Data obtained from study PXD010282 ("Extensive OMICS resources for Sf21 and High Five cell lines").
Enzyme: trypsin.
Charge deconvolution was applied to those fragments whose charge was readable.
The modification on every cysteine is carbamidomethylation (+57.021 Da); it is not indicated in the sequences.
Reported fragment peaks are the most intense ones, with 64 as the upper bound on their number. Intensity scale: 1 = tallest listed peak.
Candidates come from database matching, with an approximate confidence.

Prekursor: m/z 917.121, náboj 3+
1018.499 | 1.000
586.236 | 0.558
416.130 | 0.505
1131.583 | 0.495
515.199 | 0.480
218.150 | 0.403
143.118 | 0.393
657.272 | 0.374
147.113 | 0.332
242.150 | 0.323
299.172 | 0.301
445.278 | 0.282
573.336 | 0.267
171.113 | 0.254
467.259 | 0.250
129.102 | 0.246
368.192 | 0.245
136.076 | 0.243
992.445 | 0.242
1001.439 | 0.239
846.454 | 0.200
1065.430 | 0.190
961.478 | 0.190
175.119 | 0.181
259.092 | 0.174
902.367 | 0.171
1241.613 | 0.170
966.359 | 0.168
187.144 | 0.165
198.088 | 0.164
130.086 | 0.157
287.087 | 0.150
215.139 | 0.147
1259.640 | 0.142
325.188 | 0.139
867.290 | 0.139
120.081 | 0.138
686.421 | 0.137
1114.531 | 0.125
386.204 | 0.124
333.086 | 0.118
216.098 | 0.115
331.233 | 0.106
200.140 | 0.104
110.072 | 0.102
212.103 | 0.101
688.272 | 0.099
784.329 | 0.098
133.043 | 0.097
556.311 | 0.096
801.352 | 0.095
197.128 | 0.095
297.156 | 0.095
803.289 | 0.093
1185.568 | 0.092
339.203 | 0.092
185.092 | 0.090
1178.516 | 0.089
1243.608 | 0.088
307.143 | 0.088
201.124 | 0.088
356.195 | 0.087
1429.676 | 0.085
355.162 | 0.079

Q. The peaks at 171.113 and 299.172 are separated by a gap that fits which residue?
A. Spacing 128.059 -> glutamine (Q), residue mass 128.059.

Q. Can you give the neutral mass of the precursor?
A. 2748.341 Da, from (m/z − 1.00728) × 3.

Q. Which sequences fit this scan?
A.
1. GIQSVENSCSITTLQLGDCIQNIAK - 0.99

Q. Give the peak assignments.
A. 147.11 -> y1 | 218.15 -> y2 | 331.23 -> y3 | 445.28 -> y4 | 573.34 -> y5 | 686.42 -> y6 | 846.45 -> y7 | 961.48 -> y8 | 1018.50 -> y9 | 1131.58 -> y10 | 1259.64 -> y11 | 171.11 -> b2 | 299.17 -> b3 | 386.20 -> b4 | 129.10 -> y1-H2O | 130.09 -> y1-NH3 | 200.14 -> y2-H2O | 201.12 -> y2-NH3 | 556.31 -> y5-NH3 | 368.19 -> b4-H2O | 467.26 -> b5-H2O | 143.12 -> a2 | 187.14 -> internal IT-CO | 197.13 -> internal IT-H2O | 198.09 -> internal QS-H2O | 215.14 -> internal IT | 216.10 -> internal QS | 242.15 -> internal IQ | 333.09 -> internal GDC | 356.20 -> internal IQN | 133.04 -> imm(C(cam))

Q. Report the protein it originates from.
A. Probable methylmalonate-semialdehyde/malonate-semialdehyde dehydrogenase [acylating], mitochondrial (LOC118267546, A0A9R0DNF1, Spodoptera frugiperda), residues 106 to 130 (other genes whose proteins hold it: 2).